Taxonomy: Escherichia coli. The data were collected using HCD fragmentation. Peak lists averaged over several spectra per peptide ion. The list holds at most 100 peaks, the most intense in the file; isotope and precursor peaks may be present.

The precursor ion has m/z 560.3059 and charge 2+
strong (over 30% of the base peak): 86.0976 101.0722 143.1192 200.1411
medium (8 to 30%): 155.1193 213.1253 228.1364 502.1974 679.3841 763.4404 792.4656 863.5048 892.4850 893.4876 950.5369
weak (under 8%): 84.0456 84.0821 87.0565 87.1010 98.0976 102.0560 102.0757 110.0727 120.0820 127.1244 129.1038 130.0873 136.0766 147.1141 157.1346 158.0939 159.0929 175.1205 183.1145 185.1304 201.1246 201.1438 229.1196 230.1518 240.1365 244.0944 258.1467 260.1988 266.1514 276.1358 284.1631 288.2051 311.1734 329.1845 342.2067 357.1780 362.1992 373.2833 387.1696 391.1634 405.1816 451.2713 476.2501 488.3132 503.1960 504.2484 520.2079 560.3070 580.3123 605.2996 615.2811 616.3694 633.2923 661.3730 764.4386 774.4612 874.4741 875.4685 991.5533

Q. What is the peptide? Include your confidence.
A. (+57.02)-AVEFQDILK (confident, 99%)

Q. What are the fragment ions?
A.
84.0456 → immonium E-H2O
84.0821 → immonium K-NH3
86.0976 → immonium L/I
87.1010 → immonium L/I 13C
101.0722 → a1
102.0560 → immonium E
102.0757 → a1 13C
120.0820 → immonium F
129.1038 → y1-H2O
130.0873 → y1-NH3
147.1141 → y1
200.1411 → a2
201.1246 → internal VE-CO
201.1438 → a2 13C
228.1364 → b2
229.1196 → internal VE
244.0944 → internal QD
260.1988 → y2
276.1358 → internal FQ
329.1845 → a3
342.2067 → internal DIL
357.1780 → b3
373.2833 → y3
387.1696 → internal EFQ-H2O
391.1634 → internal FQD
405.1816 → internal EFQ
476.2501 → a4
488.3132 → y4
504.2484 → b4
520.2079 → internal EFQD
560.3070 → precursor^2
615.2811 → b5-NH3
616.3694 → y5
763.4404 → y6
764.4386 → y6 13C
874.4741 → y7-H2O
875.4685 → y7-H2O 13C
892.4850 → y7
893.4876 → y7 13C
991.5533 → y8

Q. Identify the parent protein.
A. Aspartate ammonia-lyase (aspA, P0AC38), residues 178 to 186.

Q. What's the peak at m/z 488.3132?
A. The annotation at m/z 488.3132 is y4, which stands for the last 4 residues (DILK), charge 1+.